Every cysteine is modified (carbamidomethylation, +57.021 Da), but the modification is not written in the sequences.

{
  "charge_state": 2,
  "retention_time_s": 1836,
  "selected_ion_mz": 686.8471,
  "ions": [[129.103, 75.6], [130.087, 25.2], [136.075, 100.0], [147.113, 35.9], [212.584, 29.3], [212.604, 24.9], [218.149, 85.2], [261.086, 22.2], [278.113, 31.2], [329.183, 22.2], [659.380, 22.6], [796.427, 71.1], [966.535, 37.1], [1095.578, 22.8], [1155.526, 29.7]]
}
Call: YNEGIHQAIEAK 99%
Modifications: none | Formula: C60H93N17O20 | Precursor error: +1.0 ppm | Explained intensity: 83% | Cleavages seen: 5 of 11 | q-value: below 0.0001 | Precursor neutral mass: 1371.680 Da | Order not fixed by the main ion series: Y1-N2, G4-I5, H6-E10
Marked peaks: [(129.103, "y1-18"), (130.087, "y1-17"), (136.075, "imm. Y"), (147.113, "y1"), (218.149, "y2"), (261.086, "b2-17"), (278.113, "b2"), (329.183, "y3-18"), (796.427, "y7"), (966.535, "y9"), (1095.578, "y10")]

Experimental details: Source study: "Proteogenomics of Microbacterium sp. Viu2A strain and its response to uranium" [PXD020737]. The origin of the sample is Microbacterium sp. Sample conditions: strain: Viu2A. Digestion: trypsin. For these measurements the instrument was Q Exactive HF.